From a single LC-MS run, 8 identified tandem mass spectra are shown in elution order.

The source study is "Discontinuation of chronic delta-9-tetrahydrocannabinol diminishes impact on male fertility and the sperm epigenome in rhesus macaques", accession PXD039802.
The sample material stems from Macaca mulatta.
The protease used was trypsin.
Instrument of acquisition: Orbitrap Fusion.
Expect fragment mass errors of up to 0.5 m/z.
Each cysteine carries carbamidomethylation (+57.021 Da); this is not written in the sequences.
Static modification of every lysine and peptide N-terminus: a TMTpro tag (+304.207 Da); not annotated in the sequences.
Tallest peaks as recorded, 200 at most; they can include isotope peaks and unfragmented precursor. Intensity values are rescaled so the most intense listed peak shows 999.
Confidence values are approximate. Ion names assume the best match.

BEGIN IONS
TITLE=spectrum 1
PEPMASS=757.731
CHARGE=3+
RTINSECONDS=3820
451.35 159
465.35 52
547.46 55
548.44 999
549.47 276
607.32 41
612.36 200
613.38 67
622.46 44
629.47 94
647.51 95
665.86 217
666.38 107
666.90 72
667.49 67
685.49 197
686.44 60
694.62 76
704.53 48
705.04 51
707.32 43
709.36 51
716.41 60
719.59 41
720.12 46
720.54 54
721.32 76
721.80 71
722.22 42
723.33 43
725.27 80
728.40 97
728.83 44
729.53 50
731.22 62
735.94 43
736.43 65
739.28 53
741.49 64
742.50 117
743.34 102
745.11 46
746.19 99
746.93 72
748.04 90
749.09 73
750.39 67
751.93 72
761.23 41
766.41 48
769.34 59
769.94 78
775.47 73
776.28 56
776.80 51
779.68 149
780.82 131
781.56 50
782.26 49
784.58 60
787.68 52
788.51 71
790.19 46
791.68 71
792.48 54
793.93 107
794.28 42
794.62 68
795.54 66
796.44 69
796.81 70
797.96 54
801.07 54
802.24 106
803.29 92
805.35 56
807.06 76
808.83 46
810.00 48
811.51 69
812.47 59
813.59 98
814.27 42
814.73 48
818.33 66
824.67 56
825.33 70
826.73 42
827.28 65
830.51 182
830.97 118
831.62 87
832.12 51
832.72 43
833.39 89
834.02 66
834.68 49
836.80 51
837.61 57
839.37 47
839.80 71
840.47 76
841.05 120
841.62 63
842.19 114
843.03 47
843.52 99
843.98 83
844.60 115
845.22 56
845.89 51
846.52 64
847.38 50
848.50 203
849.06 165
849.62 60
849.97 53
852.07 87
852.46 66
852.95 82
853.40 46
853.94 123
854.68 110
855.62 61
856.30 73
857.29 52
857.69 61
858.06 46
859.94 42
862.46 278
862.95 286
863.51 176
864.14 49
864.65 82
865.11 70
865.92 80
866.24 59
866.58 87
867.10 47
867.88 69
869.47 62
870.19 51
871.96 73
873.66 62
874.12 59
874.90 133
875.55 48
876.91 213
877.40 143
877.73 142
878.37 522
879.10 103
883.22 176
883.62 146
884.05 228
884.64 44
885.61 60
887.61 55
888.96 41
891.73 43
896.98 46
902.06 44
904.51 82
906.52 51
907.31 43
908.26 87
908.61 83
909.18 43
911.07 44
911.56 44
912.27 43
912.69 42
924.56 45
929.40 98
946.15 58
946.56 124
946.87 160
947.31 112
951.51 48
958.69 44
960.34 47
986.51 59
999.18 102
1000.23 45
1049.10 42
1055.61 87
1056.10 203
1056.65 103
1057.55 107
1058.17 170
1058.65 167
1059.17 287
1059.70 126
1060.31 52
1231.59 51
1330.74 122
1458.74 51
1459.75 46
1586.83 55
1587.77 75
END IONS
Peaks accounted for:
y1 +K: 451.35
y2 +P: 548.44
y3 +H: 685.49
y4 +Q: 813.59
y12^2+: 830.51
b2 +CF: 612.36
b3 +P: 709.36
b4 +G: 766.41
b5 +Y: 929.40
b6 +G: 986.51
b8 +MN: 1231.59
b9 +V: 1330.74
b9^2+: 665.86
b10 +Q: 1458.74
b11 +Q: 1586.83
b11^2+: 793.93
b12^2+ +H: 862.46
y2 M+1: 549.47
b2 M+1: 613.38
y3 M+1: 686.44
b10 M+1: 1459.75
Possible sequences:
1) CFPGYGMNVQQHPK (99%)
Bond coverage: 11 of 13
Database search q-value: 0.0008
Residues the ladder does not order: C1-F2, M7-N8

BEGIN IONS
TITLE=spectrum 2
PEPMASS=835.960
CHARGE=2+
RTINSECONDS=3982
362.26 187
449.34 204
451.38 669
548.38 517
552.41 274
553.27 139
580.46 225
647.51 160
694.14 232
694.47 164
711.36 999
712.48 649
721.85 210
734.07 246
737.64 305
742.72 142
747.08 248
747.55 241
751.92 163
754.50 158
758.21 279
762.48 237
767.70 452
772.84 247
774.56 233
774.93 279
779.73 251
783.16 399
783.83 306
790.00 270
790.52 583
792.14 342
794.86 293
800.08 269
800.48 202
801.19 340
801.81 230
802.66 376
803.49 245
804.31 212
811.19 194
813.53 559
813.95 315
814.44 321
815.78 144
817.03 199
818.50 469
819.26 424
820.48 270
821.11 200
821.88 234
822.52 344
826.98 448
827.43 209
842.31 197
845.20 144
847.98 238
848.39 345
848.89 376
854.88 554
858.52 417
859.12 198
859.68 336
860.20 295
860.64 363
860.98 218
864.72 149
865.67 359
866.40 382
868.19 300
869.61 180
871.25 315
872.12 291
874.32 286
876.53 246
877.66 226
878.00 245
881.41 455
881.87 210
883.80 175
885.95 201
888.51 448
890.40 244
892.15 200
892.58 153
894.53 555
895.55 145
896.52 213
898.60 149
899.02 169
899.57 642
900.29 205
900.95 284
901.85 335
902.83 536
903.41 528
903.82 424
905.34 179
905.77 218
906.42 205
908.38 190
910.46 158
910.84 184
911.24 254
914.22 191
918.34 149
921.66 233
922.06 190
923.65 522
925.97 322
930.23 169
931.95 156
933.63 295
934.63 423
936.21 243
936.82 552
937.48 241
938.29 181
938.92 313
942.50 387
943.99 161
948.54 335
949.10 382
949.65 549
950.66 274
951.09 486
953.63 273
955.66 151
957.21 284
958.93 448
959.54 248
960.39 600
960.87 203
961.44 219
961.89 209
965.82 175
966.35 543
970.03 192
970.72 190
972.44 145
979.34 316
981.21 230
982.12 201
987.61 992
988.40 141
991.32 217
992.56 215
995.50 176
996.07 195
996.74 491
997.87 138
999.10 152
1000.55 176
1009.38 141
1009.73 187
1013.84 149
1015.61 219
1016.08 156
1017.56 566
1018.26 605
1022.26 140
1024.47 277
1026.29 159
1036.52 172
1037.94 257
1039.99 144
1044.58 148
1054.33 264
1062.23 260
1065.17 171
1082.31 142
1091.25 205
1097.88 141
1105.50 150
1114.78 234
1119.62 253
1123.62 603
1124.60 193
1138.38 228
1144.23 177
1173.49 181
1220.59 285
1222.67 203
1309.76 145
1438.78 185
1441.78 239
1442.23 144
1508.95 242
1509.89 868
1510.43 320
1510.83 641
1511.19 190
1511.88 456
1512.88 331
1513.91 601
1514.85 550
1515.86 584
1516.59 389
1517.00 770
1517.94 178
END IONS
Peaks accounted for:
y1 +K: 451.38
y2 +T: 552.41
y3 +C: 712.48
y4 +T: 813.53
y6 +YF: 1123.62
y7 +V: 1222.67
y8 +S: 1309.76
b1 +G: 362.26
b2 +S: 449.34
b3 +V: 548.38
b4 +Y: 711.36
b5 +F: 858.52
b6 +T: 959.54
b7 +C: 1119.62
b8 +T: 1220.59
y3-H2O: 694.47
precursor-H2O^2+: 826.98
y6 M+1: 1124.60
Possible sequences:
1) GSVYFTCTK (90%)
Bond coverage: 8 of 8
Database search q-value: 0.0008
Residues the ladder does not order: none

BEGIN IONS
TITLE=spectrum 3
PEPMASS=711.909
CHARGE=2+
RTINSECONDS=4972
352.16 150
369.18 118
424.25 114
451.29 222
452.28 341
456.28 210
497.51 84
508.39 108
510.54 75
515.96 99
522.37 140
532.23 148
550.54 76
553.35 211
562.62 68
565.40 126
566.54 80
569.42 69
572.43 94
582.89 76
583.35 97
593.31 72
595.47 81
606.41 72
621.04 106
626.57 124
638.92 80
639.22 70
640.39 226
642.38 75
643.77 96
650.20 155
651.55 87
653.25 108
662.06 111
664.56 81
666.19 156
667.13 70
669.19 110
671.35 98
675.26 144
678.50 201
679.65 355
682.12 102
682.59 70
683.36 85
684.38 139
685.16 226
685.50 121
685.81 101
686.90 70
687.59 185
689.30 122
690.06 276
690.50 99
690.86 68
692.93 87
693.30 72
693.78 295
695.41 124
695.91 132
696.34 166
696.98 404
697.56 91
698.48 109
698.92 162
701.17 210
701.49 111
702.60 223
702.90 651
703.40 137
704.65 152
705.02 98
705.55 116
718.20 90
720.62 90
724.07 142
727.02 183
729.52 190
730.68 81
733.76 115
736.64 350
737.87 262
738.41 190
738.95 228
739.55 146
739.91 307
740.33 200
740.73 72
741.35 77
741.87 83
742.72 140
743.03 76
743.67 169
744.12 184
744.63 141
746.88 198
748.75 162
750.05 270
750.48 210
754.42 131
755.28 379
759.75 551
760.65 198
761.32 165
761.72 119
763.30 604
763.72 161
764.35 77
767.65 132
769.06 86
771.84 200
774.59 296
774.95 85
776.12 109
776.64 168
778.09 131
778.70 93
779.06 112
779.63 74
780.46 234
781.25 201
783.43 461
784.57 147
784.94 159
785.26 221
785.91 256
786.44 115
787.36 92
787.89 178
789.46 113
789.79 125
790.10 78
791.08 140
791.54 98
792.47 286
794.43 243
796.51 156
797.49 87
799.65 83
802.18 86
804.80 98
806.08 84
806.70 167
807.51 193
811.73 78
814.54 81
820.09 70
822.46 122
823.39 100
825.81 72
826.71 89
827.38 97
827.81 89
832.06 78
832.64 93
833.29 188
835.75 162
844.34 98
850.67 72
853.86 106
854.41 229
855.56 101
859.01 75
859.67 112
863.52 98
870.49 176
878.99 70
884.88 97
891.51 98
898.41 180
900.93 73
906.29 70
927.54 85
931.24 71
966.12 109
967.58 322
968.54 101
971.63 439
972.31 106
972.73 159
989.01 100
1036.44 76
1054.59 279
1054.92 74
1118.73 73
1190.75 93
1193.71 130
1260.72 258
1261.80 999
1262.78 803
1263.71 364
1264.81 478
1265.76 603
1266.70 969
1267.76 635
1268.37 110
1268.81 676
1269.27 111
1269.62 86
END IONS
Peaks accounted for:
y3 +PPR: 369.18
y4 +S: 456.28
y5 +I: 569.42
y6 +A: 640.39
y8 +MV: 870.49
y9 +T: 971.63
b1 +F: 452.28
b2 +T: 553.35
b3 +M: 684.38
b4 +V: 783.43
b5 +A: 854.41
b6 +I: 967.58
b7 +S: 1054.59
a1: 424.25
precursor-H2O^2+: 702.90
b4 M+1: 784.57
b5 M+1: 855.56
b6 M+1: 968.54
Possible sequences:
1) FTMVAISPPR (90%)
Bond coverage: 7 of 9
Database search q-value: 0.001
Residues the ladder does not order: P8-R10

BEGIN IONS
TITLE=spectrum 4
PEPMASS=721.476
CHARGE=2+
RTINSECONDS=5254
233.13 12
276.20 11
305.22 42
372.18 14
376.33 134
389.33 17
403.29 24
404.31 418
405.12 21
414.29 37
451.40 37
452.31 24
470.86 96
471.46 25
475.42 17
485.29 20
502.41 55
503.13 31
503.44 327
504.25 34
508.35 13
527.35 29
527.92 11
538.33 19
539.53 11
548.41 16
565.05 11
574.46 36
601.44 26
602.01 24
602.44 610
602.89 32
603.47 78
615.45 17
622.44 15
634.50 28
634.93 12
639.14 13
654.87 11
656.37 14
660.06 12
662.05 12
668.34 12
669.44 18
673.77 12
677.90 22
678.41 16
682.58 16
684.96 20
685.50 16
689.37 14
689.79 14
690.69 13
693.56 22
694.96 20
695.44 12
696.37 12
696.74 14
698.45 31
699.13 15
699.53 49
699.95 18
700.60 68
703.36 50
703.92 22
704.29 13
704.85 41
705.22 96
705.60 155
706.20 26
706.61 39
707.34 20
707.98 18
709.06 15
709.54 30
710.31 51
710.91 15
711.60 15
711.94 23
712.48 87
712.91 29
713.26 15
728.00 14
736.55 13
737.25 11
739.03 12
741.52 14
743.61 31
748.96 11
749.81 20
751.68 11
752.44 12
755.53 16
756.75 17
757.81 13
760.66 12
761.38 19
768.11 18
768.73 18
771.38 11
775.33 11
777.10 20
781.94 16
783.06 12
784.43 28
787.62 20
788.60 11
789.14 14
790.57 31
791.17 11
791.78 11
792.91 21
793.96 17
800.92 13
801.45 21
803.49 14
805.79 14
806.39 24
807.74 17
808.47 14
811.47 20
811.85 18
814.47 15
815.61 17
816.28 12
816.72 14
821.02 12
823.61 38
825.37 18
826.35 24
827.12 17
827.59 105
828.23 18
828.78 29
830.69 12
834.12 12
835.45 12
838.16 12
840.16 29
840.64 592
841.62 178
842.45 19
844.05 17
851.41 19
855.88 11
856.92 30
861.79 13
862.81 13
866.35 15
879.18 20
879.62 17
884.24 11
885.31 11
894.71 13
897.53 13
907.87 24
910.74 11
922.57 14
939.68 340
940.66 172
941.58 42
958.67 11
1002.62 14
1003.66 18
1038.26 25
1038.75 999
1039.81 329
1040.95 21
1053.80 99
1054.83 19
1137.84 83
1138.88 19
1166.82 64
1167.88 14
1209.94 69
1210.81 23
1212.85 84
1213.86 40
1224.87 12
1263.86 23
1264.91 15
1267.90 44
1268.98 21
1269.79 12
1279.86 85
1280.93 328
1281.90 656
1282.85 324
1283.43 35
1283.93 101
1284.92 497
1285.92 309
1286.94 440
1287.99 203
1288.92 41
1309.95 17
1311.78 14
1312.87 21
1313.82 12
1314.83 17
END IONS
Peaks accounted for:
y4: 502.41
y6 +QI: 743.61
y7 +P: 840.64
y8 +V: 939.68
y9 +V: 1038.75
b1 +V: 404.31
b2 +V: 503.44
b3 +V: 602.44
b4 +P: 699.53
b5 +Q: 827.59
b7 +II: 1053.80
b8 +I: 1166.82
b9 +T: 1267.90
y7-NH3: 823.61
a1: 376.33
a3: 574.46
precursor-H2O^2+: 712.48
b1 M+1: 405.12
b2 M+1: 504.25
y7 M+1: 841.62
y9 M+1: 1039.81
b7 M+1: 1054.83
b8 M+1: 1167.88
b9 M+1: 1268.98
Possible sequences:
1) VVVPQIIITR (99%)
Bond coverage: 9 of 9
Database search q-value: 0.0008
Residues the ladder does not order: none

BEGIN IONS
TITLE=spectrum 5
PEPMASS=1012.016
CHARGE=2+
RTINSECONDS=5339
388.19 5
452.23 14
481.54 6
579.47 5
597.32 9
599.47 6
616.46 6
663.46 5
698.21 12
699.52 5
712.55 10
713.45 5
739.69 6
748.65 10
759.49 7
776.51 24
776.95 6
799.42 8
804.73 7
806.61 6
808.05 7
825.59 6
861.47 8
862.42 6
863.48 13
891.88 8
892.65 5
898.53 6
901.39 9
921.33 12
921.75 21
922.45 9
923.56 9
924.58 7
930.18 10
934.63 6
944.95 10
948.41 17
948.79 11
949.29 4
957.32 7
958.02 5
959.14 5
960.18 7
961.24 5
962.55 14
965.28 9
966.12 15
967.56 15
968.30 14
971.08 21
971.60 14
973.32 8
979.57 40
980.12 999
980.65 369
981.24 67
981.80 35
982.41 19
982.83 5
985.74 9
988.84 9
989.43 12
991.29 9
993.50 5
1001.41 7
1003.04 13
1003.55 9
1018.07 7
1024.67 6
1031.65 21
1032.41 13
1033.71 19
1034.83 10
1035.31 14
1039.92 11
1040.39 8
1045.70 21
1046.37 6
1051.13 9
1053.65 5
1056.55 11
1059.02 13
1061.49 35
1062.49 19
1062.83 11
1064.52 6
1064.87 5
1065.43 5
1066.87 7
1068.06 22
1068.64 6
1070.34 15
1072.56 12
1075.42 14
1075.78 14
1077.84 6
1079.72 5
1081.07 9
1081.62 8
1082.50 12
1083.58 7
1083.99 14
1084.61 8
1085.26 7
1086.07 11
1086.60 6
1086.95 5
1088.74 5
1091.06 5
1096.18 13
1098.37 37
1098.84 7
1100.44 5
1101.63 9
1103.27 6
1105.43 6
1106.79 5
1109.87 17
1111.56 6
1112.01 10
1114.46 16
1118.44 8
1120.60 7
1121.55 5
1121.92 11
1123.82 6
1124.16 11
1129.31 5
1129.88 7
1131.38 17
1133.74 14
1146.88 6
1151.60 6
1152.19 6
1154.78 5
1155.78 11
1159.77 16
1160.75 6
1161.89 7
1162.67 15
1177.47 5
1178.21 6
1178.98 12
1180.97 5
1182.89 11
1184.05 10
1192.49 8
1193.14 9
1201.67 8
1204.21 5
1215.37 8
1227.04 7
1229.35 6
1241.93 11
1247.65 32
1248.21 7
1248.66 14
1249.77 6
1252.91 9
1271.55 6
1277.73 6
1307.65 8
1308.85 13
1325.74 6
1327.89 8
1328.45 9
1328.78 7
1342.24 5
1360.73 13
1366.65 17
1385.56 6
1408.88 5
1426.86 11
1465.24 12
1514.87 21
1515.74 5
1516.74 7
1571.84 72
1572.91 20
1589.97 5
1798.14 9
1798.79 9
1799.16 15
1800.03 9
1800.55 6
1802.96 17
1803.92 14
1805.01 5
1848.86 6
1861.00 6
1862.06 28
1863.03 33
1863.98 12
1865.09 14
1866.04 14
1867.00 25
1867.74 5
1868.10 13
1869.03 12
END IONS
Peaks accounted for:
y8: 1061.49
y10 +SV: 1247.65
y13 +PGL: 1514.87
b5: 776.51
y8 M+1: 1062.49
y13 M+1: 1515.74
Possible sequences:
1) M[Oxidation]GPGLSVLSYTYVCR (90%)
Bond coverage: 3 of 14
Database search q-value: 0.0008
Residues the ladder does not order: M1-G2, P3-L5, S6-V7, L8-R15

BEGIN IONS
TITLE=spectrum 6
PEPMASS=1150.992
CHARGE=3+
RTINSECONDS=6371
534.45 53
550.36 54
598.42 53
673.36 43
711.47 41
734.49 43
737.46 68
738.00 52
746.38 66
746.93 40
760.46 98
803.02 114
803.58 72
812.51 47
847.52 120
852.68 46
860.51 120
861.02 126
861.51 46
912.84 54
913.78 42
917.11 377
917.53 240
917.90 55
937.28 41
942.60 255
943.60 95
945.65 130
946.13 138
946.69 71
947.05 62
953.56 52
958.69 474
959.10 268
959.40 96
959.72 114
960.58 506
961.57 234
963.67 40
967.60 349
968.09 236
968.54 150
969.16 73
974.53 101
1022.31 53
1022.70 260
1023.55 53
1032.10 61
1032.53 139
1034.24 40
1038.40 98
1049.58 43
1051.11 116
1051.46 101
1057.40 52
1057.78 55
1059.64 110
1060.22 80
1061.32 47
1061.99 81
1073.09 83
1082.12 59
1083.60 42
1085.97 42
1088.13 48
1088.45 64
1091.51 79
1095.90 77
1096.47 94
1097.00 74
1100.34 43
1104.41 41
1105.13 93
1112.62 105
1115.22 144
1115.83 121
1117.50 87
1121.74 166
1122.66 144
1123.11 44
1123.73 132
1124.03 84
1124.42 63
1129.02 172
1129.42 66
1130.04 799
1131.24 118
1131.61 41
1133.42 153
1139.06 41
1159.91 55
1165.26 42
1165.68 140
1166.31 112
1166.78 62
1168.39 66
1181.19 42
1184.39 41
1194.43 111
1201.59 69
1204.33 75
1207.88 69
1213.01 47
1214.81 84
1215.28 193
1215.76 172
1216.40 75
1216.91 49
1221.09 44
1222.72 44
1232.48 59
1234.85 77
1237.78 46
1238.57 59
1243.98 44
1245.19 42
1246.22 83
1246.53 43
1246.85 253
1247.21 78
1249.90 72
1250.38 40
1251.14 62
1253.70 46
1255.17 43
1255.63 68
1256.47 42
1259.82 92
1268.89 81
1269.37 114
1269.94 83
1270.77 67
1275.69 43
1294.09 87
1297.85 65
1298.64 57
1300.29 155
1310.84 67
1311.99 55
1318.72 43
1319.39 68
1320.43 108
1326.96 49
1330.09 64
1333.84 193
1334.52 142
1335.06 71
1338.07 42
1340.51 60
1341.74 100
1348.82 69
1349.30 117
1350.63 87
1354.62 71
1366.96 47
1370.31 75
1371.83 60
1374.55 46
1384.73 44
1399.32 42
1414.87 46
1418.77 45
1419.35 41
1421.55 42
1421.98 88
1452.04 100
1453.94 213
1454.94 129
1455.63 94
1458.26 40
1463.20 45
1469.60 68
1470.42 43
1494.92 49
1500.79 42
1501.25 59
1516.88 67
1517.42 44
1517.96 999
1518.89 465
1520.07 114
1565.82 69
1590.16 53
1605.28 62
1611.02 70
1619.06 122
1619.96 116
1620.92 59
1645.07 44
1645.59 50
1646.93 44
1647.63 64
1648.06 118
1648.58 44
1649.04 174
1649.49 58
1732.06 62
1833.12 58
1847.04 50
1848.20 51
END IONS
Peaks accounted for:
y2 +M[Oxidation]K: 598.42
y3 +I: 711.47
y4 +T: 812.51
y6 +PL: 1022.70
y7 +V: 1121.74
y9 +PD: 1333.84
y11 +PS: 1517.96
y12 +T: 1619.06
y13 +L: 1732.06
y14 +D: 1847.04
y20^2+: 1246.22
y25^2+: 1494.92
b3 +ASS: 550.36
b5 +PL: 760.46
b6 +S: 847.52
b7 +L: 960.58
b8 +P: 1057.78
b13^2+: 803.02
b14^2+ +D: 860.51
b15 +L: 1833.12
b15^2+: 917.11
b16^2+ +T: 967.60
b18^2+ +PS: 1059.64
b20^2+ +PD: 1165.68
b21^2+ +V: 1215.28
b23^2+ +PL: 1320.43
b7-H2O: 942.60
b16-H2O^2+: 958.69
b7-H2O M+1: 943.60
b7 M+1: 961.57
y6 M+1: 1023.55
y7 M+1: 1122.66
y11 M+1: 1518.89
y12 M+1: 1619.96
y14 M+1: 1848.20
Possible sequences:
1) ASSPLSLPPVTHLDLTPSPDVPLTIM[Oxidation]K (99%)
Bond coverage: 16 of 26
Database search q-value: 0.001
Residues the ladder does not order: A1-S2, P4-L5, P9-L13, P17-S18, P19-D20, P22-L23, M26-K27

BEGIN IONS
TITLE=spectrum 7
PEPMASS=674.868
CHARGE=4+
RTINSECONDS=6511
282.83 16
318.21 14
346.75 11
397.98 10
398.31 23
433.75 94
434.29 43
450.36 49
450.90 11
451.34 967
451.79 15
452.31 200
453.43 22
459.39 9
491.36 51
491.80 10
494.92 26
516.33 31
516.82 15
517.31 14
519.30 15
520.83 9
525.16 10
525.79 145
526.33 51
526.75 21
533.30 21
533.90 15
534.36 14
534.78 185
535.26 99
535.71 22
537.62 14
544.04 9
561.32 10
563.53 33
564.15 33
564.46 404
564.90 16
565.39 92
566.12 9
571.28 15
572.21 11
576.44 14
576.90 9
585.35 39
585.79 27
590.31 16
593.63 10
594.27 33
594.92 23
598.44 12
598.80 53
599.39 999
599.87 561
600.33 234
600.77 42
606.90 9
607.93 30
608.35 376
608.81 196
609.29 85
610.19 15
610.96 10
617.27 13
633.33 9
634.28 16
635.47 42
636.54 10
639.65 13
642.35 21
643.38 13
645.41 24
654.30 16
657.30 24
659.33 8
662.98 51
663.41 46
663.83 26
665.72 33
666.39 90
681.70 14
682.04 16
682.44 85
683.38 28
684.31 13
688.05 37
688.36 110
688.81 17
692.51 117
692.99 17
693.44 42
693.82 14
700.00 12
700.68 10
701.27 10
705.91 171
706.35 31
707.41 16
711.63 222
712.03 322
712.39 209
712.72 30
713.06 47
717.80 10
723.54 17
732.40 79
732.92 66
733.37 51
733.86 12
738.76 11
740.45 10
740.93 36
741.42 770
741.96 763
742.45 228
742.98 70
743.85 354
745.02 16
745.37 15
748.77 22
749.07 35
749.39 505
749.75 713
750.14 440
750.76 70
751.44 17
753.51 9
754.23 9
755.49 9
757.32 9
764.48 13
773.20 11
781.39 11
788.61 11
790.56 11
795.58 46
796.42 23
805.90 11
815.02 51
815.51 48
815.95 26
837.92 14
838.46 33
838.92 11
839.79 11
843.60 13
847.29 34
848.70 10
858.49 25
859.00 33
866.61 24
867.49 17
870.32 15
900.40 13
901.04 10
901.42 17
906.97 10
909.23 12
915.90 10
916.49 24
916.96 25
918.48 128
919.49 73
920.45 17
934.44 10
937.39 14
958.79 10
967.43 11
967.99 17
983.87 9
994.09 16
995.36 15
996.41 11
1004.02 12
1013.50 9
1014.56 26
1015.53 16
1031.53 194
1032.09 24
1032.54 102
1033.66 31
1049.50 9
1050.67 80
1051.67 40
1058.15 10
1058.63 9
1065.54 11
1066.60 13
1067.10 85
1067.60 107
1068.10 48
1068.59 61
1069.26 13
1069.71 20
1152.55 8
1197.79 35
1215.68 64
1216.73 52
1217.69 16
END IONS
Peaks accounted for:
y1 +K: 451.34
y2 +L: 564.46
y3 +A: 635.47
y4 +G: 692.51
y12^2+: 741.42
y13^2+ +F: 815.02
b3 +TLY: 682.44
b4 +L: 795.58
b8: 1215.68
b8^2+: 608.35
b17^2+: 1031.53
b18^2+ +A: 1067.10
b7-H2O: 1050.67
y3 M+1: 636.54
b3 M+1: 683.38
b4 M+1: 796.42
b7-H2O M+1: 1051.67
b8 M+1: 1216.73
Possible sequences:
1) TLYLADSFPTNFGDSAGALK (99%)
Bond coverage: 8 of 19
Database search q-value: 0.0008
Residues the ladder does not order: T1-Y3, A5-S7, P9-A16

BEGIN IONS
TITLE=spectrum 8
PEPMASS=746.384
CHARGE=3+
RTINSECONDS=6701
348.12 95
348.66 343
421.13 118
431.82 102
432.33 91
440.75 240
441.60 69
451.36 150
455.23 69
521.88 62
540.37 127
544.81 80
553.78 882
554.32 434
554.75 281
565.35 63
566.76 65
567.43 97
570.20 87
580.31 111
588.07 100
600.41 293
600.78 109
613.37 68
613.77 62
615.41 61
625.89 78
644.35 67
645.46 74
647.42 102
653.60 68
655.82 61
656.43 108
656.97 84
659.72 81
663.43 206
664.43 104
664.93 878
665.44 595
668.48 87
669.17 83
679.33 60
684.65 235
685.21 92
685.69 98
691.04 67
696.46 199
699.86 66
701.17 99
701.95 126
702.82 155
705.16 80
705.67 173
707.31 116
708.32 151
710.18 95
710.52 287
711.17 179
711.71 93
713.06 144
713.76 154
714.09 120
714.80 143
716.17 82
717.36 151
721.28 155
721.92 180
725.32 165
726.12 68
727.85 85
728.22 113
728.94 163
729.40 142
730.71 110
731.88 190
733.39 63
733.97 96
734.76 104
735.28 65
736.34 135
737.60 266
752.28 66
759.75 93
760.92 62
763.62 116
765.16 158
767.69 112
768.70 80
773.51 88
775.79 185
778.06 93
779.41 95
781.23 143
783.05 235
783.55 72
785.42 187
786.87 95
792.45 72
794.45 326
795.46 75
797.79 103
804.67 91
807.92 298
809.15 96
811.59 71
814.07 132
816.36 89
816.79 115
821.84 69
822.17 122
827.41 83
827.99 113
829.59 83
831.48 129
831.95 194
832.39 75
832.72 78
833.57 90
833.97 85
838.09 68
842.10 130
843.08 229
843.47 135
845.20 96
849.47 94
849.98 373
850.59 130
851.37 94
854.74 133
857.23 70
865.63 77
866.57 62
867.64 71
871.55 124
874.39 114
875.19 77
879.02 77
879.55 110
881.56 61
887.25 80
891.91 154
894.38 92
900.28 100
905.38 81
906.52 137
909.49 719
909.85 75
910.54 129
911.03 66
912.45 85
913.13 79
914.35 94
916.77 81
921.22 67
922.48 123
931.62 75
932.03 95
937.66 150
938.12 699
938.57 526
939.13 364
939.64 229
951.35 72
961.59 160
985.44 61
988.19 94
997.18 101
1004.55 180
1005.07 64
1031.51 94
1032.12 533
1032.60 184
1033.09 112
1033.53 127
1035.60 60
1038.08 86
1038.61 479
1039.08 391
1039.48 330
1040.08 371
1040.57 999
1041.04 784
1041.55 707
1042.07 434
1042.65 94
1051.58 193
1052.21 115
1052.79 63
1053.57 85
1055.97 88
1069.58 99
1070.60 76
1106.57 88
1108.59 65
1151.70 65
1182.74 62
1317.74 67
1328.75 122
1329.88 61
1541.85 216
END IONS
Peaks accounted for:
y4: 540.37
y5 +R: 696.46
y6 +D: 811.59
y9^2+ +LFQ: 600.41
y10 +E: 1328.75
y10^2+: 664.93
y15^2+: 931.62
b4: 663.43
b5 +M: 794.45
b6 +D: 909.49
b7 +E: 1038.61
b8 +L: 1151.70
b11 +FQD: 1541.85
b12^2+ +R: 849.47
b15^2+ +FFA: 1032.12
b4-H2O: 645.46
b4 M+1: 664.43
b5 M+1: 795.46
y10 M+1: 1329.88
Possible sequences:
1) ASSIMDELFQDRFFAR (99%)
Bond coverage: 10 of 15
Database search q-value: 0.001
Residues the ladder does not order: S2-I4, F9-Q10, F13-A15